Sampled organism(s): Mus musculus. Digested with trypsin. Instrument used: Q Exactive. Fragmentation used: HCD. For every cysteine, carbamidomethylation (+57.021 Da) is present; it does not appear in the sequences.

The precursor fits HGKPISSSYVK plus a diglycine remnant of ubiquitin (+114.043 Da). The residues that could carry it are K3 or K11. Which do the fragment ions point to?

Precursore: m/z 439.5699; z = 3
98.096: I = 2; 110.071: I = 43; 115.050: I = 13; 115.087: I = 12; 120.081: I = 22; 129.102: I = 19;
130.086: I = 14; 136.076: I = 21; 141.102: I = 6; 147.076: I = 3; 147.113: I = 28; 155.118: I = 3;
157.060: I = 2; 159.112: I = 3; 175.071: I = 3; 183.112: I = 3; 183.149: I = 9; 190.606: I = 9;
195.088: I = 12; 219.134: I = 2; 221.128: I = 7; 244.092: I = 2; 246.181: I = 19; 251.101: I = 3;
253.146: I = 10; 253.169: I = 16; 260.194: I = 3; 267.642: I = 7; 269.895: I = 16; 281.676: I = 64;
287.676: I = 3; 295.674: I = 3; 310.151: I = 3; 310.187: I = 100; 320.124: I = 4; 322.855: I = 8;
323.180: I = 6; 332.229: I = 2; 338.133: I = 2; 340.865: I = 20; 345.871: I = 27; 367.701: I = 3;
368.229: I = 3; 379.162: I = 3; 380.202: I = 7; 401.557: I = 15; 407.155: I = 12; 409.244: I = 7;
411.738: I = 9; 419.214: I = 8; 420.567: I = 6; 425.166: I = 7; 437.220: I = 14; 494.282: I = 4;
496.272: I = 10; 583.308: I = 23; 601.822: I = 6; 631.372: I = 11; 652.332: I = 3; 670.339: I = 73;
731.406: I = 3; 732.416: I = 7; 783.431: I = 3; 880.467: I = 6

There is a fit between y1 at 147.113, y5 at 583.308 and y6 at 670.339 and K3, and none between y1 at 147.113, y5 at 583.308 and y6 at 670.339 and K11. Site assignment: K3 (HGK[GG]PISSSYVK).

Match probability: 99%
Peaks accounted for: 147.113 is y1, 246.181 is y2, 409.244 is y3, 496.272 is y4, 583.308 is y5, 670.339 is y6, 783.431 is y7, 880.467 is y8, 195.088 is b2, 437.220 is b3, 267.642 is b4++, 367.701 is b6++, 129.102 is y1-H2O, 130.086 is y1-NH3, 652.332 is y6-H2O, 419.214 is b3-H2O, 320.124 is internal SSY-H2O, 338.133 is internal SSY, 425.166 is internal SSSY, 110.071 is Imm-H, 136.076 is Imm-Y